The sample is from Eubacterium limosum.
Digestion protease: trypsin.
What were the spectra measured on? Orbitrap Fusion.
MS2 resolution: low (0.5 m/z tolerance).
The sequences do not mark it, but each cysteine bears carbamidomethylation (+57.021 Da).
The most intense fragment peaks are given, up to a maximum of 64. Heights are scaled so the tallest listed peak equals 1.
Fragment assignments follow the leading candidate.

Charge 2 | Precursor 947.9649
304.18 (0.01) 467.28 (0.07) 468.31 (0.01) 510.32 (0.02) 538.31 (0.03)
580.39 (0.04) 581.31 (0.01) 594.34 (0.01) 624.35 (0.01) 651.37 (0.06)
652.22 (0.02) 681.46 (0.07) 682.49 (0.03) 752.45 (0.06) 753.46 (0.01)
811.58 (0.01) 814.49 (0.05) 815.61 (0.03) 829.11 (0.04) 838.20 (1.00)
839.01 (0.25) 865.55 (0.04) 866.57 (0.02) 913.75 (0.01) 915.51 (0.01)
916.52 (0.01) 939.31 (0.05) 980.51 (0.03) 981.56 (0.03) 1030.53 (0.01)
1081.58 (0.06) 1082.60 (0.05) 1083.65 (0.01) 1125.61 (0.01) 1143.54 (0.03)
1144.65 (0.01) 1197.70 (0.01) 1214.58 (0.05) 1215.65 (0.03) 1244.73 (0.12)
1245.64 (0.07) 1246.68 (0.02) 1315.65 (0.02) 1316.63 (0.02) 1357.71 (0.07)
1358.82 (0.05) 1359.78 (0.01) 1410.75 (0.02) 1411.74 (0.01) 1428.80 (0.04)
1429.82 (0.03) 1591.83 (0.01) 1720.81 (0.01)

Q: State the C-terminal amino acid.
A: Arginine, i.e. R.

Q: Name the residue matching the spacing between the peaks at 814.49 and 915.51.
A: The gap amounts to 101.02; the matching residue is threonine (T) at residue mass 101.05.

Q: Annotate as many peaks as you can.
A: [(304.18, "y2"), (467.28, "y3"), (468.31, "y3 M+1"), (538.31, "b5"), (580.39, "y4"), (581.31, "y4 M+1"), (651.37, "b6"), (652.22, "b6 M+1"), (681.46, "y5"), (682.49, "y5 M+1"), (752.45, "y6"), (753.46, "y6 M+1"), (814.49, "b7"), (815.61, "b7 M+1"), (829.11, "y14-H2O 2+"), (838.20, "y14 2+"), (865.55, "y7"), (866.57, "y7 M+1"), (915.51, "b8"), (980.51, "y8"), (981.56, "y8 M+1"), (1030.53, "b9"), (1081.58, "y9"), (1082.60, "y9 M+1"), (1125.61, "b10-H2O"), (1143.54, "b10"), (1144.65, "b10 M+1"), (1214.58, "b11"), (1215.65, "b11 M+1"), (1244.73, "y10"), (1245.64, "y10 M+1"), (1315.65, "b12"), (1316.63, "b12 M+1"), (1357.71, "y11"), (1358.82, "y11 M+1"), (1410.75, "b13-H2O"), (1428.80, "b13"), (1429.82, "b13 M+1"), (1591.83, "b14")]

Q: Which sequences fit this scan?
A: GYPGYLYTDLATLYER
Posterior probability: 0.99
Competing matches: none

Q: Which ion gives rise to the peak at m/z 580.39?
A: m/z 580.39 corresponds to y4, i.e. the last 4 residues (LYER), charge 1+.

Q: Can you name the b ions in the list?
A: b5, b6, b7, b8, b9, b10, b11, b12, b13 and b14.